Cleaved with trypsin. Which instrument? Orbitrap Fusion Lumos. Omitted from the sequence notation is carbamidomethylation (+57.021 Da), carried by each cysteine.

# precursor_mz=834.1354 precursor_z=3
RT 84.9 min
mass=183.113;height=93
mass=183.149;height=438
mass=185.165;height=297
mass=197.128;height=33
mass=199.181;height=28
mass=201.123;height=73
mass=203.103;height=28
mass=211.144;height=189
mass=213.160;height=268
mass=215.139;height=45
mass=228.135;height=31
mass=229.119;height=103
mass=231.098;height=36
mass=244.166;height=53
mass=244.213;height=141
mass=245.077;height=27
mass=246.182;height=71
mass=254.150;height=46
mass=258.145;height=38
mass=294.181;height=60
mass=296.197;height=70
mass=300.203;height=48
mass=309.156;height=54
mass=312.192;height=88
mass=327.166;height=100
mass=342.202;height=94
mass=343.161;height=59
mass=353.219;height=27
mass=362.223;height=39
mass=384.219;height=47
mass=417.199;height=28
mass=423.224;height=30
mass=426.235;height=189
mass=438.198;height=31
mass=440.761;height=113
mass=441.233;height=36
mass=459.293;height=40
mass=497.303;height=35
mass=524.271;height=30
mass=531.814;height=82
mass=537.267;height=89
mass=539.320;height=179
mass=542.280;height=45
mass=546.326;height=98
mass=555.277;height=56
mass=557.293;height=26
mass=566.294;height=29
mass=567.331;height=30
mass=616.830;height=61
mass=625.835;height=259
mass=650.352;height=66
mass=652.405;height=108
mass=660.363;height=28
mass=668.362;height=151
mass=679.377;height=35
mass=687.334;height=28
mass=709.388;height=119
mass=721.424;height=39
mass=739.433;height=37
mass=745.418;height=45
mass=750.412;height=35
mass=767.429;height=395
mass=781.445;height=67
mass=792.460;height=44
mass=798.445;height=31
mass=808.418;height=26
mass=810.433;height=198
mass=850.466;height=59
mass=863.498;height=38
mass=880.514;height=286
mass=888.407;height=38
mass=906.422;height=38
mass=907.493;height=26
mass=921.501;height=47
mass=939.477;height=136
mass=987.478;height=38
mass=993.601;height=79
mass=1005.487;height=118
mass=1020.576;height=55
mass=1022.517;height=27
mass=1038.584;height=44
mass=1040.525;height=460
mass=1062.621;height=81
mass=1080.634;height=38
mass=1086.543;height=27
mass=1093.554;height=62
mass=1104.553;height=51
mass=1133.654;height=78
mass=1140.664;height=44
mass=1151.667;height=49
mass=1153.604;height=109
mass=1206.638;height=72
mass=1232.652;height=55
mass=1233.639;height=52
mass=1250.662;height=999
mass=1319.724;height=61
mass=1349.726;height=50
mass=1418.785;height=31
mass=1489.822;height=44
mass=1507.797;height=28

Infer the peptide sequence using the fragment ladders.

With a charge of 3+, the precursor at m/z 834.1354 amounts to 2499.384 Da as a neutral molecule.

y series (read from the C-terminus; start 19.018, water plus a proton):
y2 246.182: +227.164 = possibly K + V (order not shown)
y4 459.293: +213.111 = possibly G + R, or N + V (order not shown)
y5 546.326: +87.033 = S
y6 709.388: +163.062 = Y
y7 810.433: +101.045 = T
y8 939.477: +129.044 = E
y9 1040.525: +101.048 = T
y10 1153.604: +113.079 = L/I
y11 1250.662: +97.058 = P
y12 1349.726: +99.064 = V
y14 1507.797: +158.071 = possibly A + S, or G + T (order not shown)
Interval from the last y ion to the full peptide (MH+): 992.59 = an unresolved gap

The b series goes from the N-terminus, and its starting value is a proton (1.007):
b2 213.160: +212.153 = possibly L/I + V (order not shown)
b3 342.202: +129.042 = E
b 668.362: +326.160 = an unresolved gap
b 767.429: +99.067 = V
b 880.514: +113.085 = L/I
b 993.601: +113.087 = L/I
b 1080.634: +87.033 = S
b 1151.667: +71.033 = A

So far the sequence reads <212.153>E<326.160>VLLSAVPLTETYS<213.111><227.164>, with masses in place of the unread parts. Leu and Ile weigh the same, so both are written L.

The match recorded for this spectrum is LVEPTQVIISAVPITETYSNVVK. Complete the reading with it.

The gap of 212.153 is LV, calculated 212.152.
The gap of 326.160 is PTQ, calculated 326.159.
The gap of 213.111 is NV, calculated 213.111.
The gap of 227.164 is VK, calculated 227.163.
Calculated mass 2499.384 Da; observed 2499.384 Da.

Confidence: very strong, 99%
Explained peaks: 183.113 = internal IS-H2O | 183.149 = internal PI-CO | 185.165 = a2+ | 197.128 = internal VP | 201.123 = internal IS | 203.103 = internal TE-CO | 211.144 = internal PI | 213.160 = b2+ | 215.139 = internal IT | 228.135 = internal QV | 231.098 = internal TE | 246.182 = y2+ | 258.145 = internal SAV | 294.181 = internal PIT-H2O | 309.156 = internal PTQ-H2O | 312.192 = internal PIT | 327.166 = internal PTQ | 342.202 = b3+ | 426.235 = internal PTQV | 441.233 = internal PITE | 459.293 = y4+ | 539.320 = internal PTQVI | 542.280 = internal PITET | 546.326 = y5+ | 616.830 = y11-H2O++ | 625.835 = y11++ | 650.352 = b6-H2O+ | 652.405 = internal PTQVII | 668.362 = b6+ | 709.388 = y6+ | 739.433 = a7+ | 767.429 = b7+ | 810.433 = y7+ | 880.514 = b8+ | 939.477 = y8+ | 993.601 = b9+ | 1022.517 = y9-H2O+ | 1040.525 = y9+ | 1062.621 = b10-H2O+ | 1080.634 = b10+ | 1133.654 = b11-H2O+ | 1151.667 = b11+ | 1153.604 = y10+ | 1232.652 = y11-H2O+ | 1233.639 = y11-NH3+ | 1250.662 = y11+ | 1349.726 = y12+ | 1507.797 = y14+
Looks chimeric with: IDEGNQEQVAVILDDFKDVVQK (3+), giving 229.119 = b2+ | 863.498 = y7+ | 1093.554 = y9+ | 1206.638 = y10+ | 1319.724 = y11+ | 1418.785 = y12+ | 1489.822 = y13+